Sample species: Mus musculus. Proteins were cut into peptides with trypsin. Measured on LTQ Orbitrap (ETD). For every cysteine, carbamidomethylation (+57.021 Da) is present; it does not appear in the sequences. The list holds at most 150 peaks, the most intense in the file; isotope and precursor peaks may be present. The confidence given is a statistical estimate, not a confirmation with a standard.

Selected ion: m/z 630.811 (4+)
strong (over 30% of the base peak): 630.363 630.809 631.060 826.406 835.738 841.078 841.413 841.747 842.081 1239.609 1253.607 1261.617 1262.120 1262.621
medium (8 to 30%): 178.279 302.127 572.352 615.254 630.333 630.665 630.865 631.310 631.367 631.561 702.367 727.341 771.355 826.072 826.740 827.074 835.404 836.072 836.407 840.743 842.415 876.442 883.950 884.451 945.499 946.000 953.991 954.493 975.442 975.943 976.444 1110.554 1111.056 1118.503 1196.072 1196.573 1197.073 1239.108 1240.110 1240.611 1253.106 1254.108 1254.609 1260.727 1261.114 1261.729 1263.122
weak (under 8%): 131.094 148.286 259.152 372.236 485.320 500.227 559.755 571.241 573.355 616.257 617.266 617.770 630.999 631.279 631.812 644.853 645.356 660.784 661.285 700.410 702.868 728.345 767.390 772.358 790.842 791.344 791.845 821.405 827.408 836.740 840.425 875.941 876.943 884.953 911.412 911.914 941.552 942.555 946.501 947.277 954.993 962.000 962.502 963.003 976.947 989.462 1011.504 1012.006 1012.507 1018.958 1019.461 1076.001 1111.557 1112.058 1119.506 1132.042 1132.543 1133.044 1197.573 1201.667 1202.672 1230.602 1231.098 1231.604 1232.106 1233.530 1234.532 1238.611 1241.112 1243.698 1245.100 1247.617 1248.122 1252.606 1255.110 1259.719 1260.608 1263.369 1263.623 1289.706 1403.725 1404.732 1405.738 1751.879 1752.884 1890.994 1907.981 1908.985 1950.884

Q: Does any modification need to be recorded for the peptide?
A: Yes, as follows: oxidation on M2.

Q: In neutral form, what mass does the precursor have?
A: The calculation (m/z − 1.00728) × 4 returns 2519.215 Da.

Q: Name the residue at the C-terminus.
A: K = lysine.

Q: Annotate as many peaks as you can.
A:
- z1, 131.094
- z2, 259.152
- z3, 372.236
- z4, 485.320
- z5, 572.352
- z6, 700.410
- z8, 941.552
- z10, 1201.667
- z11^2, 644.853
- z12, 1403.725
- z12^2, 702.367
- z15^2, 875.941
- z16^2, 953.991
- z17^2, 1011.504
- z19^2, 1110.554
- c2, 302.127
- c4, 500.227
- c5, 615.254
- c6, 771.355
- c8, 989.462
- c9, 1118.503
- c9^2, 559.755
- c11^2, 660.784
- c13^2, 790.842
- c15^2, 911.412
- c16^2, 975.442
- c17^2, 1018.958
- c19^2, 1132.042
- c20^2, 1196.072
- z5+H, 573.355
- z8+H, 942.555
- z10+H, 1202.672
- z11+H, 1289.706
- z12+H, 1404.732
- z15+H, 1751.879
- z16+H, 1907.981
- prec^4, 630.809
- prec^3, 840.743
- prec^2, 1260.608
- c5 13C, 616.257
- prec^4 13C, 631.060
- prec^4 13C2, 631.310
- prec^4 13C3, 631.561
- z11^2 13C, 645.356
- c11^2 13C, 661.285
- z12^2 13C, 702.868
- c6 13C, 772.358
- c13^2 13C, 791.344
- c13^2 13C2, 791.845
- z15^2 13C, 876.442
- z15^2 13C2, 876.943
- c15^2 13C, 911.914
- z16^2 13C, 954.493
- z16^2 13C2, 954.993
- c16^2 13C, 975.943
- c16^2 13C2, 976.444
- c16^2 13C3, 976.947
- z17^2 13C, 1012.006
- z17^2 13C2, 1012.507
- c17^2 13C, 1019.461
- z19^2 13C, 1111.056
- z19^2 13C2, 1111.557
- z19^2 13C3, 1112.058
- c9 13C, 1119.506
- c19^2 13C, 1132.543
- c19^2 13C2, 1133.044
- c20^2 13C, 1196.573
- c20^2 13C2, 1197.073
- c20^2 13C3, 1197.573
- z12+H 13C, 1405.738
- z15+H 13C, 1752.884
- z16+H 13C, 1908.985

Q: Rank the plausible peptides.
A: {"HM(ox)TPDRAFEDSYPQLQSIIQK": 0.99}

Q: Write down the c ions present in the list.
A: c2, c4, c5, c6, c8, c9, c11, c13, c15, c16, c17, c19 and c20.

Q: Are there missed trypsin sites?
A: The count is 1, after R6.

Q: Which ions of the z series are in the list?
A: z1, z2, z3, z4, z5, z6, z8, z10, z11, z12, z15, z16, z17 and z19.

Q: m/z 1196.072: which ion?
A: m/z 1196.072 is c20^2: the first 20 residues (HMTPDRAFEDSYPQLQSIIQ), charge 2+.